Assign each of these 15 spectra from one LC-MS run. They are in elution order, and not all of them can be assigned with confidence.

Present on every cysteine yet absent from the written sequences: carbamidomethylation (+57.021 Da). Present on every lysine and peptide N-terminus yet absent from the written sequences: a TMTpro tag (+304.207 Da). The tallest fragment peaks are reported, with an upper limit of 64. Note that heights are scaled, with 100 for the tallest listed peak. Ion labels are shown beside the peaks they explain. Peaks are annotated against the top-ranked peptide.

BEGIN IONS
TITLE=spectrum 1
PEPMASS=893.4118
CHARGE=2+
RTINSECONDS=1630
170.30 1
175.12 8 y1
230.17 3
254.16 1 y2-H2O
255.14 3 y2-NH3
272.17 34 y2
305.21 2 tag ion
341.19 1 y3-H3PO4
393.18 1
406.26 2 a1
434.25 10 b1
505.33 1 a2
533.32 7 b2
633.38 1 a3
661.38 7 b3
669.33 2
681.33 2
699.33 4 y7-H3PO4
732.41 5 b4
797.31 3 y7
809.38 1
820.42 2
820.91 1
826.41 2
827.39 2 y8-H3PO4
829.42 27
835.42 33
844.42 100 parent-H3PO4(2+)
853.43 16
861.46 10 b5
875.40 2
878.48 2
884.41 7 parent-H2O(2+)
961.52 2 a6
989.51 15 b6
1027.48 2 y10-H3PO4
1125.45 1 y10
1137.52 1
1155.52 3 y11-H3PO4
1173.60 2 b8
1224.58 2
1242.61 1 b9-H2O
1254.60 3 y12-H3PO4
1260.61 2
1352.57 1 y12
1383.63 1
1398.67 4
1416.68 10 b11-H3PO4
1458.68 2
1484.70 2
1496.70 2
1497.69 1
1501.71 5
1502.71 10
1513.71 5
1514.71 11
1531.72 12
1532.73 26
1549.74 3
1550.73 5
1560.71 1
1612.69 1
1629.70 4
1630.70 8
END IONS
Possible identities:
  EVQAEQPSSSS(+79.97)PR (95%)

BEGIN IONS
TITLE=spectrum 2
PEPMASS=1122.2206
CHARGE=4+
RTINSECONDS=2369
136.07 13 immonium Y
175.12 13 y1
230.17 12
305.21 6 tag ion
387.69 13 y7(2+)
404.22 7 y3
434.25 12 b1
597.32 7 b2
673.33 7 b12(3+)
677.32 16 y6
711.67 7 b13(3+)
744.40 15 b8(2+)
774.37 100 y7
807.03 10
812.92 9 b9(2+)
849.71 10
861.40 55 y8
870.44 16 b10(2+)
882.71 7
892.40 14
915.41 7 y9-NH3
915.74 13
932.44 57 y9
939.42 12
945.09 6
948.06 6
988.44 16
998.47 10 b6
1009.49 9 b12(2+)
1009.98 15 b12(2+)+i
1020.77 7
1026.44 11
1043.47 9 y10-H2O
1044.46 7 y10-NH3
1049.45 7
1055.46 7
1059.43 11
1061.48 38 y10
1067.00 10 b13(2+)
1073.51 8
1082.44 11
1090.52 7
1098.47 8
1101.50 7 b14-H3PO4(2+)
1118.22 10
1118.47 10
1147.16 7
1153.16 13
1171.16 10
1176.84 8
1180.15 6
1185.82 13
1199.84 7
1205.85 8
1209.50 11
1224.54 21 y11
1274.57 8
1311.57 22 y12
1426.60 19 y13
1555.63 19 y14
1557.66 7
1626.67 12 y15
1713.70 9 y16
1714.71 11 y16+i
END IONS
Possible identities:
  EYGSQEGKHDYDDS(+79.97)SEEQSAEDSYEASPGSETQR (45%)
  EYGSQEGKHDYDDSS(+79.97)EEQSAEDSYEASPGSETQR (40%)
  EYGSQEGKHDYDDSSEEQS(+79.97)AEDSYEASPGSETQR (15%)
Localization is not certain.

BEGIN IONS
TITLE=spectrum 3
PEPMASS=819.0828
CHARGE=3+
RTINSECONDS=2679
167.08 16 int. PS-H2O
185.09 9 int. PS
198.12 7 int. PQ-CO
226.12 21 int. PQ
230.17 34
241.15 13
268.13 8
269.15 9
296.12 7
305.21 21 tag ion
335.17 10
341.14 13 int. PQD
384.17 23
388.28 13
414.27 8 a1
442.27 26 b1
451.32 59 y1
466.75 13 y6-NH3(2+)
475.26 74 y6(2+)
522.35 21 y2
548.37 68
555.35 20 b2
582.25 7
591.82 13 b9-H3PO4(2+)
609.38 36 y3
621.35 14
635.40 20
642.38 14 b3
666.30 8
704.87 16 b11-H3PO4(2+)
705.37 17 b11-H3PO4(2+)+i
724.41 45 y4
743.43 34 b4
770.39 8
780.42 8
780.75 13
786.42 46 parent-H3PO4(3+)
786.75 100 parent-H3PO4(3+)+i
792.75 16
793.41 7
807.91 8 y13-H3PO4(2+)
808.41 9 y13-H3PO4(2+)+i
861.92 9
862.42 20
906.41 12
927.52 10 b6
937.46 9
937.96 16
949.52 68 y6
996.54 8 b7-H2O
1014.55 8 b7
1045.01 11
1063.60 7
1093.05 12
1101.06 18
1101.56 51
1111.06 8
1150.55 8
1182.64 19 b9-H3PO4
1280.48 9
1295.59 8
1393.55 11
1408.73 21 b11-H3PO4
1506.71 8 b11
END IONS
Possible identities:
  HLSTPSSVS(+79.97)PEPQDSAK (98%)

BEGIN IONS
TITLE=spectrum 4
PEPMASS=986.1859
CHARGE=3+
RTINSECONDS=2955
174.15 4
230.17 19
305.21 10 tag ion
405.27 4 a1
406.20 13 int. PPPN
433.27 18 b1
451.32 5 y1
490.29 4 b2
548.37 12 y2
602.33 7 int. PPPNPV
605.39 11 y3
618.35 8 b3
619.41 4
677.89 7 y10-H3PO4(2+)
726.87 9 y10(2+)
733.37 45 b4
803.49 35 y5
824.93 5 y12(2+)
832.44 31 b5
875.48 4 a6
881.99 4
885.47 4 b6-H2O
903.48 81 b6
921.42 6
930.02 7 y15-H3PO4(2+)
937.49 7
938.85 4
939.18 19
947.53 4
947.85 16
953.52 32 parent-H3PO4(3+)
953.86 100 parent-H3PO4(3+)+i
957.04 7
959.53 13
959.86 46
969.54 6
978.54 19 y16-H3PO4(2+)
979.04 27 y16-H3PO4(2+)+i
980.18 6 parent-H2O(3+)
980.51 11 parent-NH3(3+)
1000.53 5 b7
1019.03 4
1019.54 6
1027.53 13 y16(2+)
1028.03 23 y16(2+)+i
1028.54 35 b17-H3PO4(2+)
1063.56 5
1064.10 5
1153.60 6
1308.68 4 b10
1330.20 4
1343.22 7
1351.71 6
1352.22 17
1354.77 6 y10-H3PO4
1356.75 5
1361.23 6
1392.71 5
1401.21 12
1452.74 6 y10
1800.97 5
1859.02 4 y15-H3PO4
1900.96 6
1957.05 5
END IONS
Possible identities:
  QGQDVAPPPNPVPQRTS(+79.97)PTGPK (95%)

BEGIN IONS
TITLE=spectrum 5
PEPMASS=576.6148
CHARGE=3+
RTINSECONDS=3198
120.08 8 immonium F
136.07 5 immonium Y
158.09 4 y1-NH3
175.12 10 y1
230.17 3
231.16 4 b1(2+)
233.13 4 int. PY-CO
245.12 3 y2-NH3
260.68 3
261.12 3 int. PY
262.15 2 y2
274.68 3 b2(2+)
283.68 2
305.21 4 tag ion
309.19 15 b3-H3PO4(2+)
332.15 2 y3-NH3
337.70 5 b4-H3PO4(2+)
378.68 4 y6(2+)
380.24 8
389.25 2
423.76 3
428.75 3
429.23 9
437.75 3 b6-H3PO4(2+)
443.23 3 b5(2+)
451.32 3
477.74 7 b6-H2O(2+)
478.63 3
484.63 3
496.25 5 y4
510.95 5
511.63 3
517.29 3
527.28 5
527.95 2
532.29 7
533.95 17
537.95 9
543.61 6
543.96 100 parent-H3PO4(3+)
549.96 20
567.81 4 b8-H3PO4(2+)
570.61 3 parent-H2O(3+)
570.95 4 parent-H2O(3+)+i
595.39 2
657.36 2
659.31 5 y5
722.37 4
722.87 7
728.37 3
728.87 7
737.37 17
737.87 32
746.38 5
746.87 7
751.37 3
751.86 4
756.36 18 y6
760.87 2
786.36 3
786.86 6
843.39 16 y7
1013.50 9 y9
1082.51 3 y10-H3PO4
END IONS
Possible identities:
  RSS(+79.97)GISPYFSSR (90%)
  RS(+79.97)SGISPYFSSR (10%)
Localization is not certain.

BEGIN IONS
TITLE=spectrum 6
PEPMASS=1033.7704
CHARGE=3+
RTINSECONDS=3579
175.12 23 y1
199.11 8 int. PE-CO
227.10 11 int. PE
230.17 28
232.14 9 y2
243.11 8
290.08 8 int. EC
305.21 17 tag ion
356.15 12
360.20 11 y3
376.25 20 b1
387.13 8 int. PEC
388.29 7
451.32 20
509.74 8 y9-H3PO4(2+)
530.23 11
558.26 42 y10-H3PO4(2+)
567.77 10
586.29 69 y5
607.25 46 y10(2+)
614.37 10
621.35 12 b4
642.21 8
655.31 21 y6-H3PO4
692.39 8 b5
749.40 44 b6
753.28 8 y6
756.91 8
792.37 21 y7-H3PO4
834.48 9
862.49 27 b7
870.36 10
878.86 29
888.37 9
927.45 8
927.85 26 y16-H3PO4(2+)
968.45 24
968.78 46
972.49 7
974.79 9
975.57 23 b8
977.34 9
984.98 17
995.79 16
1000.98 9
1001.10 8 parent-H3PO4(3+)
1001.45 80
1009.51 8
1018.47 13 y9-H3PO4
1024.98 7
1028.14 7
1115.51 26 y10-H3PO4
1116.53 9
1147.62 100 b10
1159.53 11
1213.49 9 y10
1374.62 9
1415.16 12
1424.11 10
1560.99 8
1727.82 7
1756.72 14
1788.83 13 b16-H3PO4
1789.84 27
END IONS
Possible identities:
  ATGSAGLLGDPECEGS(+79.97)PPEHS(+79.97)PEQGR (99%)

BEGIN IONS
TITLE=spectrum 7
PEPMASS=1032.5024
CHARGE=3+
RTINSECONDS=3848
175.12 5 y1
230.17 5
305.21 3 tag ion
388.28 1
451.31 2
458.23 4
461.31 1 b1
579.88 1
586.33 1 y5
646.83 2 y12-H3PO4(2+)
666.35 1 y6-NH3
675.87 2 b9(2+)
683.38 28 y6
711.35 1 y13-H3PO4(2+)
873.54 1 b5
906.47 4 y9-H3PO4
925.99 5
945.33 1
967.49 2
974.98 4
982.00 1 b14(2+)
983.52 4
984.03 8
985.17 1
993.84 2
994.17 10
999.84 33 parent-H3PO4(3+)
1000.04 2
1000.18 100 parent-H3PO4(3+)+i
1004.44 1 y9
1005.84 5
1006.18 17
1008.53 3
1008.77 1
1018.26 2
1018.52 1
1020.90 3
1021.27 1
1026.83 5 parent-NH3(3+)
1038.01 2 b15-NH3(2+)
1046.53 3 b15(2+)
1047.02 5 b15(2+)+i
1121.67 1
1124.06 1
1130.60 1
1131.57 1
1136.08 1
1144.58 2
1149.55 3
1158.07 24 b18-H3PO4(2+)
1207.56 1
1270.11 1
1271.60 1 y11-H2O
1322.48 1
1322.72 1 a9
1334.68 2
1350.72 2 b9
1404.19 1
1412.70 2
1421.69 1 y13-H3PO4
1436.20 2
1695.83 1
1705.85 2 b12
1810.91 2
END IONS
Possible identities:
  RALVEFESNPEETREPGS(+79.97)PPSVQR (90%)

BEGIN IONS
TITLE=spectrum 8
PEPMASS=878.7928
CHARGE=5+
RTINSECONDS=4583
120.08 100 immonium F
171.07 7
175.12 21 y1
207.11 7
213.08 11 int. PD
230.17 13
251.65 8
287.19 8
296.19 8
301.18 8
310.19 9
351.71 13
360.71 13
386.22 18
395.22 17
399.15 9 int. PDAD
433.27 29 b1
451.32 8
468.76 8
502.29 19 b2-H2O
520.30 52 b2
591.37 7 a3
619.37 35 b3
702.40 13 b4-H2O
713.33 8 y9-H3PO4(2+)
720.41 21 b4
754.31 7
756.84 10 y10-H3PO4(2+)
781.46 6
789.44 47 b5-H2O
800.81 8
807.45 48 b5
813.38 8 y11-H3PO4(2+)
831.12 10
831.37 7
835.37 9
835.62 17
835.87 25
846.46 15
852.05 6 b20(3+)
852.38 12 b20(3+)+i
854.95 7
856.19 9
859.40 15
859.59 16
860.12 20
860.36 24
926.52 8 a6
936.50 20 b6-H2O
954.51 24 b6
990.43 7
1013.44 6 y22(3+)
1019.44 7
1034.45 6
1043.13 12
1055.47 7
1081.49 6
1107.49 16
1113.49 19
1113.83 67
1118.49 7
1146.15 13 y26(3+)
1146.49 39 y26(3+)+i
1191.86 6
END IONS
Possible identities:
  QSVTSFPDADAFHHQVHDDDLLSSS(+79.97)EEECKDR (40%)
  QSVTSFPDADAFHHQVHDDDLLSS(+79.97)SEEECKDR (40%)
  QSVTSFPDADAFHHQVHDDDLLS(+79.97)SSEEECKDR (10%)
Localization is not certain.

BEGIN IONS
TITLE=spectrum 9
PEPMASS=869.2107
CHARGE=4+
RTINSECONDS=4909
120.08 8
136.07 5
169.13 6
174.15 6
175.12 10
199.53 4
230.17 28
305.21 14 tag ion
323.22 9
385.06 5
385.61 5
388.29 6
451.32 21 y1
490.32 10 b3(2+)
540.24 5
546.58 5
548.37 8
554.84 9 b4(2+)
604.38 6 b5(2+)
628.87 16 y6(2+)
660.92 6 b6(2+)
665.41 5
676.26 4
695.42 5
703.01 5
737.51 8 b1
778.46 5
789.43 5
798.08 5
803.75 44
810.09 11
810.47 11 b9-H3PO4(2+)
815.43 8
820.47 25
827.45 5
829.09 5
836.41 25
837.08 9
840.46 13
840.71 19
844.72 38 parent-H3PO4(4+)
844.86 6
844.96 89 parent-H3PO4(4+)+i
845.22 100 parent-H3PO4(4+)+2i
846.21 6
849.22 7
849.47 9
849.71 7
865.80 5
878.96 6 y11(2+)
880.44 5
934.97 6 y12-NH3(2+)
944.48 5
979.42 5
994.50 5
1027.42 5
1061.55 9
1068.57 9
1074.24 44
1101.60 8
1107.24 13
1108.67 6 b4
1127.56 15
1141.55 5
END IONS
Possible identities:
  KLEEVLS(+79.97)TEGAEENGNSDKK (75%)
  KLEEVLST(+79.97)EGAEENGNSDKK (15%)
Localization is not certain.

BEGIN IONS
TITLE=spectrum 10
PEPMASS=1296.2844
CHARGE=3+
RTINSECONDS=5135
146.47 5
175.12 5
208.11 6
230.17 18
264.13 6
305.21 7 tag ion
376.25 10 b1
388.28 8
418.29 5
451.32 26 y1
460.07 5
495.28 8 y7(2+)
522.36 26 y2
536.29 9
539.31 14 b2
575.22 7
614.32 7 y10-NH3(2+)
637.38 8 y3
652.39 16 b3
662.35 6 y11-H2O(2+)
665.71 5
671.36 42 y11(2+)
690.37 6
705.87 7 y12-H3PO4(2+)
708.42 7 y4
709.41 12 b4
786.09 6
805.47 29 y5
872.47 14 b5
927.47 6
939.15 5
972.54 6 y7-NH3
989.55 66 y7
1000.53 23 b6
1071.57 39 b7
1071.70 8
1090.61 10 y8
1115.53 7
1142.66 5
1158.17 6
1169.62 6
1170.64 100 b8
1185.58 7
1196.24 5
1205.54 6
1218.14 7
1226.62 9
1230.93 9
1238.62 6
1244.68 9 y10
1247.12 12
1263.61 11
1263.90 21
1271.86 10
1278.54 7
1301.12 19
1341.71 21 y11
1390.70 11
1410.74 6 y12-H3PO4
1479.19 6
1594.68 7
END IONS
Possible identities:
  AYLGYQAVPSGSSGSLSTSSSSS(+79.97)PPGTPSPADAK (55%)
  AYLGYQAVPS(+79.97)GSSGSLSTSSSSSPPGTPSPADAK (5%)
  AYLGYQAVPSGS(+79.97)SGSLSTSSSSSPPGTPSPADAK (5%)
  none of these (35%)
Localization is not certain.

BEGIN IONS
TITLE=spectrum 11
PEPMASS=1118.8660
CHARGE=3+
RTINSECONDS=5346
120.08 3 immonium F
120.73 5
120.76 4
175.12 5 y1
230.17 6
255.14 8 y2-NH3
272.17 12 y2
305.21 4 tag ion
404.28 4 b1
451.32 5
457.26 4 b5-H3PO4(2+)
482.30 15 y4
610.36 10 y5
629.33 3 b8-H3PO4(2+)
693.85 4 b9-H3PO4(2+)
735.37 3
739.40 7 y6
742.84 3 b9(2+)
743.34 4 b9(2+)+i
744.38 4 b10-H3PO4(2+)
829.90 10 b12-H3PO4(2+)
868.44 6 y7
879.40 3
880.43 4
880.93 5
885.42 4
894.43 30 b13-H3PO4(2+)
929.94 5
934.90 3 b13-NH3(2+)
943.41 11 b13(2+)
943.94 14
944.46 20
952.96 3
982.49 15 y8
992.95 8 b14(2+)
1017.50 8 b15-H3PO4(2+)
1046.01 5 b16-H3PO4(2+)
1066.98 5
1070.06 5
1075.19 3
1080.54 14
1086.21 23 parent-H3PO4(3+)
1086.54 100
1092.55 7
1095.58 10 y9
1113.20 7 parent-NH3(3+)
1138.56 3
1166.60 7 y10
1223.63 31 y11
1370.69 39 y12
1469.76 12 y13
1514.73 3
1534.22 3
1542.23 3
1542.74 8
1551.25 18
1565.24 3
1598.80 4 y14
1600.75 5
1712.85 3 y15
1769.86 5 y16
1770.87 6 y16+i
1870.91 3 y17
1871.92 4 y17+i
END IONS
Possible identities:
  VRHFS(+79.97)QSEETGNEVFGALNEEQPLPR (95%)
  VRHFSQS(+79.97)EETGNEVFGALNEEQPLPR (5%)
Localization is not certain.

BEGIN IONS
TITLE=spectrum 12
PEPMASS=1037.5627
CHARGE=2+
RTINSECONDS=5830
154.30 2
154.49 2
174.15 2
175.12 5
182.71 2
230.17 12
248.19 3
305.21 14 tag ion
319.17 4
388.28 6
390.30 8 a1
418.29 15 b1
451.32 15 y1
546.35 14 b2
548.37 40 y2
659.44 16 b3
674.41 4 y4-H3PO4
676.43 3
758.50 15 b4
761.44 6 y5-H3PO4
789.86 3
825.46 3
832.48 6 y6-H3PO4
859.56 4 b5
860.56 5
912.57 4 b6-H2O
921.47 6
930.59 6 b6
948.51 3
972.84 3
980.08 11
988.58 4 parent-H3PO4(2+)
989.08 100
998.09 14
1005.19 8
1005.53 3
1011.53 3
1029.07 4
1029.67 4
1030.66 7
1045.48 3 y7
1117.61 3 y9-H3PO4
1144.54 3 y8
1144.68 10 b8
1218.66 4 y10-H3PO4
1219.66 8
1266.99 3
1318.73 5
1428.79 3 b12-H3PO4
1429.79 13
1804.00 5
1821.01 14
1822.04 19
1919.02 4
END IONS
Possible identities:
  IQIVTAVDASGS(+79.97)PK (85%)
  IQIVTAVDAS(+79.97)GSPK (10%)
Localization is not certain.

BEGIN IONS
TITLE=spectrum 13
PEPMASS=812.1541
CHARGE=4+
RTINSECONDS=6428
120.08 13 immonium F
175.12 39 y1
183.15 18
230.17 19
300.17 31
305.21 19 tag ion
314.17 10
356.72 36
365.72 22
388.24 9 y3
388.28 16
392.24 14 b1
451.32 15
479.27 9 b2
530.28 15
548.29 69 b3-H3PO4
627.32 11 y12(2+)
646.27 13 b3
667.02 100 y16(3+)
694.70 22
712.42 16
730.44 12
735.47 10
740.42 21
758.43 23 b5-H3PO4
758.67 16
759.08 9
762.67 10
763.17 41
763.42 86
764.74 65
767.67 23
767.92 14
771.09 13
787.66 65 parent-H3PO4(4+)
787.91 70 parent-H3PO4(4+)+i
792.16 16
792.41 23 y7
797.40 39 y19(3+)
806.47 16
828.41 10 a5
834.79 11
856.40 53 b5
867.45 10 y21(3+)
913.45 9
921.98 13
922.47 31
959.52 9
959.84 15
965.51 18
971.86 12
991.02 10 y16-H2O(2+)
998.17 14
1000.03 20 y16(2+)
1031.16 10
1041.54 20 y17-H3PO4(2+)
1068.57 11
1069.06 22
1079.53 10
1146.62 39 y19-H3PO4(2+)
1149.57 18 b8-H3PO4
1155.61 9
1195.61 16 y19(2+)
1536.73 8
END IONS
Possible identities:
  SSS(+79.97)PIPLT(+79.97)PSKEGSAVFAGFEGRR (80%)
  SSS(+79.97)PIPLTPS(+79.97)KEGSAVFAGFEGRR (5%)
Localization is not certain.

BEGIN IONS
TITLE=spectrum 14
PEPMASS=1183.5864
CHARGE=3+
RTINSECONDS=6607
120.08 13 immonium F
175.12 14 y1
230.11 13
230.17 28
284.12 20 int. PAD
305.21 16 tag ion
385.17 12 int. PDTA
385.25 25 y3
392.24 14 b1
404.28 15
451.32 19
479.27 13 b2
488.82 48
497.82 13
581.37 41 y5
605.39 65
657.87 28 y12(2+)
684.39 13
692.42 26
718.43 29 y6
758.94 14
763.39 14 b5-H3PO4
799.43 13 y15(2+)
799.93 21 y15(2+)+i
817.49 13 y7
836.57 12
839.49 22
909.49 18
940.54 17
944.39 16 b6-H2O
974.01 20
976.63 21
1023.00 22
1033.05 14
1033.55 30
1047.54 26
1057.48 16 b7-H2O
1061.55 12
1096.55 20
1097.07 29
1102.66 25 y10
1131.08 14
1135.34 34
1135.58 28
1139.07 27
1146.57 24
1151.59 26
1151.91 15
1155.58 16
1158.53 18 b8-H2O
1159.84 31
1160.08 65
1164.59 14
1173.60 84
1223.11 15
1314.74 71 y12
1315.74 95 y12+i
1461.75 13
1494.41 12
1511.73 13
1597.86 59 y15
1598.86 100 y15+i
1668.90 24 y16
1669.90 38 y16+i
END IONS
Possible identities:
  SSS(+79.97)SQTLTQFDSNIAPADPDTAIVHPVPIR (45%)
  SSSS(+79.97)QTLTQFDSNIAPADPDTAIVHPVPIR (40%)
  none of these (15%)
Localization is not certain.

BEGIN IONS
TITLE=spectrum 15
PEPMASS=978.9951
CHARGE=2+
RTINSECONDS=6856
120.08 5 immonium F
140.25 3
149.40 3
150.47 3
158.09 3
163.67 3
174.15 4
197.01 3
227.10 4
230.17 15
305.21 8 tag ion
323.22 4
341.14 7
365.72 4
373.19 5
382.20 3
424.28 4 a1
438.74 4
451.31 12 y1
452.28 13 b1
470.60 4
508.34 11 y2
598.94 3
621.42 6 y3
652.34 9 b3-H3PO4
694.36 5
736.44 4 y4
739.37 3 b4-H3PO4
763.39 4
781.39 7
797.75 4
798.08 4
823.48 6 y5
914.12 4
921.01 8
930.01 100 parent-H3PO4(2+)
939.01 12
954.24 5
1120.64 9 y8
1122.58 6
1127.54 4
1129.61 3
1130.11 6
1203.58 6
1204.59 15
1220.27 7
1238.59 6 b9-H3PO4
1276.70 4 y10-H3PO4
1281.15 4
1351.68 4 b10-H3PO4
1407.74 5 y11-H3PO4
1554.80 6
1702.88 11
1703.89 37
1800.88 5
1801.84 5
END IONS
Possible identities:
  FMS(+79.97)SPSLSDLGK (50%)
  FMSS(+79.97)PSLSDLGK (45%)
Localization is not certain.

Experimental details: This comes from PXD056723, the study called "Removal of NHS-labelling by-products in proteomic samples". The study's record names Homo sapiens and Bos taurus. Recorded for this sample: strain: Expi293; material: cell line tryptic peptides; treatment: pooled quench conditions; extract: phosphopeptide enriched (Zr IMAC); pooled channels: Tris, hydroxylamine, methylamine quench. The proteins underwent trypsin digestion. Acquisition: HCD on Orbitrap Ascend.